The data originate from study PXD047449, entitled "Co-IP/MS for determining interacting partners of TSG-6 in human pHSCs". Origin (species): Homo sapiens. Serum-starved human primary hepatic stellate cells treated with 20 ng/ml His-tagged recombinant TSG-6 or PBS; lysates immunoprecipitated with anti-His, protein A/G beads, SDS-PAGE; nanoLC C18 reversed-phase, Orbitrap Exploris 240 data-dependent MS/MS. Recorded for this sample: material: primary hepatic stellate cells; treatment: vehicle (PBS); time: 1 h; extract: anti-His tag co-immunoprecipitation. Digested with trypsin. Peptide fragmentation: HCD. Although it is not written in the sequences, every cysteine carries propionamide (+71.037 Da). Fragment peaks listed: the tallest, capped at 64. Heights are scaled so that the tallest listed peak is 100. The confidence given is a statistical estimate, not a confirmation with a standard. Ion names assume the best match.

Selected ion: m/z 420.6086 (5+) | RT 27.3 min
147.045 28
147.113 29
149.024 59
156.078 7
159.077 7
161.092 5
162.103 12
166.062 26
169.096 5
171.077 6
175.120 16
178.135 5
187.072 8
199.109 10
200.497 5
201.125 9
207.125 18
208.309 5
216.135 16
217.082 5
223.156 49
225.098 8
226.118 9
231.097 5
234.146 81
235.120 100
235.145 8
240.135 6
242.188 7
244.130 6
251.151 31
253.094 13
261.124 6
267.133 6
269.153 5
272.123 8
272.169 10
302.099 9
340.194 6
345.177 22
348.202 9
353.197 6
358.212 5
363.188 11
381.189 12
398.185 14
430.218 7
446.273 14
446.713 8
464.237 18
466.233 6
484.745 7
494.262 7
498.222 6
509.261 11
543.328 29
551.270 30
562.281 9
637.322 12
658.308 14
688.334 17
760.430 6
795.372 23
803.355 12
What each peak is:
| m/z | ion |
|---|---|
| 147.113 | y1 |
| 216.135 | y2-H2O |
| 234.146 | y2 |
| 261.124 | b2 |
| 267.133 | y5-H2O 2+ |
| 302.099 | int. DGE |
| 345.177 | y3-H2O |
| 348.202 | int. PHI |
| 363.188 | y3 |
| 381.189 | int. KDH |
| 398.185 | b3 |
| 464.237 | y4 |
| 466.233 | y8 2+ |
| 551.270 | y5 |
| 688.334 | y6 |
| 803.355 | y7 |
Potential peptides:
#1 YPHIKDGEDLKDHSTESK 0.99
Elemental formula: C90H139N25O33
Theoretical neutral mass: 2097.9967 Da
Matched intensity: 31%
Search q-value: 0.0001
Protein match: LIM domain and actin-binding protein 1 (LIMA1, Q9UHB6)
Protein positions: 142-159
Species: Homo sapiens